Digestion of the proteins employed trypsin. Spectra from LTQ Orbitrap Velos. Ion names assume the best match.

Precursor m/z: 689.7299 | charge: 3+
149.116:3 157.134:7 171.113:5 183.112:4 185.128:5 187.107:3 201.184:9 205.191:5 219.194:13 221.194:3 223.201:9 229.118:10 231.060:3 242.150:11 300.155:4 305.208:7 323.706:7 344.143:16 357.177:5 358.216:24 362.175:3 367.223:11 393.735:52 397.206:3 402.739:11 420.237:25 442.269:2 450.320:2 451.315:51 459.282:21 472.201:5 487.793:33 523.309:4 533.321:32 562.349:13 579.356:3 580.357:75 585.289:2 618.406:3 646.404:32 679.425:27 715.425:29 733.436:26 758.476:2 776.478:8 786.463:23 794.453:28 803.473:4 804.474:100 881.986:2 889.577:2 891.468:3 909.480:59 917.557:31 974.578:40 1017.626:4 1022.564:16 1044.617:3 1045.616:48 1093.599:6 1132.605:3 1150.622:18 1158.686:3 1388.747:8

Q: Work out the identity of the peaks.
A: 451.315 is y1 +K[iTRAQ8plex], 580.357 is y2 +E, 679.425 is y3 +V, 794.453 is y4 +D, 909.480 is y5 +D, 1022.564 is y6 +L, 1093.599 is y7 +A, 1150.622 is y8 +G, 420.237 is b1 +[iTRAQ8plex]-D, 533.321 is b2 +I, 646.404 is b3 +L, 733.436 is b4 +S, 804.474 is b5 +A, 917.557 is b6 +I, 974.578 is b7 +G, 1045.616 is b8 +A, 1388.747 is b11 +LDD, 562.349 is y2-H2O, 891.468 is y5-H2O, 1132.605 is y8-H2O, 715.425 is b4-H2O, 786.463 is b5-H2O, 618.406 is a3, 776.478 is a5, 1017.626 is a8, 157.134 is internal-AI-CO, 171.113 is internal-IG, 185.128 is internal-AI, 229.118 is internal-LD, 231.060 is internal-DD, 242.150 is internal-AIG, 300.155 is internal-ALD, 344.143 is internal-LDD, 357.177 is internal-GALD

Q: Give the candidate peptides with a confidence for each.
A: [iTRAQ8plex]-DILSAIGALDDVEK[iTRAQ8plex] - 99%

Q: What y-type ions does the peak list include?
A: y1, y2, y3, y4, y5, y6, y7 and y8.